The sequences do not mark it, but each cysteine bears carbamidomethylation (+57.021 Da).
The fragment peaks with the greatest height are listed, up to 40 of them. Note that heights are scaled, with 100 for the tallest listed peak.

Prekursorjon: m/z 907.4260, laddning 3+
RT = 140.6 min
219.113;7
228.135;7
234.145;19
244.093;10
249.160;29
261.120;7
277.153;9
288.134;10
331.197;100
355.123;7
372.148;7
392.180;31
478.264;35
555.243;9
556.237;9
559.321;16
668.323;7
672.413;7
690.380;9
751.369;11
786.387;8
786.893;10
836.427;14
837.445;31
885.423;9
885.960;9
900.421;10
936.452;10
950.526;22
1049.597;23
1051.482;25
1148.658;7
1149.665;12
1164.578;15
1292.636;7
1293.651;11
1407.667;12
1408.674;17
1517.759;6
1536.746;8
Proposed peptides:
* YIDYLMTWVQDQLDDETLFPSK (0.99)
Error: -6.1 ppm
Explained intensity: 60%
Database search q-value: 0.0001
Neutral mass: 2719.256 Da
What each peak is:
| m/z | ion |
|---|---|
| 228.135 | internal VQ |
| 234.145 | y_2 |
| 244.093 | internal QD |
| 249.160 | a_2 |
| 277.153 | b_2 |
| 288.134 | internal TW |
| 331.197 | y_3 |
| 372.148 | internal QDQ |
| 392.180 | b_3 |
| 478.264 | y_4 |
| 555.243 | b_4 |
| 668.323 | b_5 |
| 900.421 | b_7 |
| 936.452 | y_8 |
| 1051.482 | y_9 |
| 1164.578 | y_10 |
| 1292.636 | y_11 |
| 1407.667 | y_12 |
| 1408.674 | y_12 M+1 |
Looks chimeric with: VKEDEDDKTVLDLAVVLFETATLR [z=3] - y_6 690.380, y_7 837.445, y_8 950.526, y_9 1049.597, y_10 1148.658

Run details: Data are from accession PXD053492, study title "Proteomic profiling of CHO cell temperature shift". The sample was obtained from Cricetulus griseus. Sample conditions: strain: CHO-K1 (monoclonal antibody producing); material: cells; medium: SFM-II; treatment: temperature shift to 31 °C. The proteins underwent trypsin digestion. Acquisition: HCD on Orbitrap Eclipse.